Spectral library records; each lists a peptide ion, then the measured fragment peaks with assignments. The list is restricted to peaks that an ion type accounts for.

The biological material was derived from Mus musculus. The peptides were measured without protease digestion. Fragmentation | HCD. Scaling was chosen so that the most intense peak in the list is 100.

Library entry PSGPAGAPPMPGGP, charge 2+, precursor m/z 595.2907
<pre>
116.071 Th, 39 "y1"
155.082 Th, 16 "y2-H2O"
169.097 Th, 5 "internal-PA"
173.092 Th, 47 "y2"
195.113 Th, 4 "internal-PP"
212.103 Th, 33 "y3-H2O"
226.119 Th, 5 "internal-GPA"
230.114 Th, 16 "y3"
297.156 Th, 5 "internal-PAGA"
326.154 Th, 10 "internal-PPM"
327.167 Th, 100 "y4"
410.204 Th, 6 "b5"
510.268 Th, 13 "a7"
520.252 Th, 15 "b7-H2O"
537.250 Th, 5 "internal-PPMPGG"
538.263 Th, 43 "b7"
635.315 Th, 5 "b8"
652.313 Th, 48 "y7"
835.414 Th, 16 "a10"
863.408 Th, 33 "b10"
1074.504 Th, 5 "b13"
</pre>
Chance of being right: 0.99

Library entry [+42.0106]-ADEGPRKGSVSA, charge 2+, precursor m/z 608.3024
<pre>
102.056 Th, 18 "imm(E)"
114.056 Th, 44 "b1"
159.077 Th, 16 "y2-H2O"
177.087 Th, 100 "y2"
229.082 Th, 73 "b2"
302.099 Th, 20 "internal-DEG"
358.125 Th, 26 "b3"
392.228 Th, 13 "y8-H2O 2+"
429.744 Th, 69 "y9 2+"
470.729 Th, 13 "b9 2+"
485.260 Th, 22 "y10-H2O 2+"
494.265 Th, 93 "y10 2+"
520.263 Th, 20 "b10 2+"
551.779 Th, 25 "y11 2+"
563.779 Th, 17 "b11 2+"
599.298 Th, 39 "prec-H2O 2+"
625.379 Th, 19 "internal-PRKGSV"
796.396 Th, 15 "b7"
801.459 Th, 20 "y8"
858.481 Th, 31 "y9"
940.450 Th, 12 "b9"
1011.524 Th, 14 "a10"
1039.519 Th, 18 "b10"
</pre>
Chance of being right: 0.99

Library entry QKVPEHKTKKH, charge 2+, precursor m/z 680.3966
<pre>
110.072 Th, 40 "imm(H)"
156.077 Th, 100 "y1"
239.150 Th, 20 "b2-H2O"
240.134 Th, 16 "b2-NH3"
257.161 Th, 7 "b2"
266.161 Th, 5 "y2-H2O"
284.172 Th, 5 "y2"
338.218 Th, 9 "b3-H2O"
339.203 Th, 10 "b3-NH3"
356.229 Th, 30 "b3"
364.161 Th, 2 "internal-PEH"
492.257 Th, 4 "internal-PEHK"
502.785 Th, 11 "y8 2+"
513.315 Th, 3 "y4"
552.320 Th, 4 "y9 2+"
593.856 Th, 4 "b10-H2O 2+"
594.350 Th, 4 "b10-NH3 2+"
602.860 Th, 4 "b10 2+"
623.399 Th, 3 "y5-H2O"
641.410 Th, 3 "y5"
671.391 Th, 21 "prec-H2O 2+"
671.885 Th, 37 "prec-NH3 2+"
702.356 Th, 2 "b6-NH3"
721.399 Th, 6 "internal-PEHKTK"
778.468 Th, 4 "y6"
830.450 Th, 2 "b7-NH3"
1004.564 Th, 24 "y8"
1059.594 Th, 3 "b9-NH3"
1103.632 Th, 4 "y9"
1186.705 Th, 3 "b10-H2O"
1187.690 Th, 8 "b10-NH3"
1204.716 Th, 3 "b10"
</pre>
Chance of being right: 0.99

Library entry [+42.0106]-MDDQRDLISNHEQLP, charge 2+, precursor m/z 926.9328
<pre>
102.056 Th, 4 "imm(E)"
110.072 Th, 14 "imm(H)"
116.071 Th, 5 "y1"
684.306 Th, 13 "b11 2+"
748.827 Th, 42 "b12 2+"
803.300 Th, 5 "b6"
803.851 Th, 5 "b13-H2O 2+"
804.344 Th, 10 "b13-NH3 2+"
812.856 Th, 100 "b13 2+"
860.887 Th, 6 "b14-NH3 2+"
869.398 Th, 45 "b14 2+"
916.385 Th, 5 "b7"
918.420 Th, 5 "prec-NH3 2+"
1029.469 Th, 15 "b8"
1116.502 Th, 4 "b9"
1230.545 Th, 12 "b10"
1367.605 Th, 4 "b11"
</pre>
Chance of being right: 0.99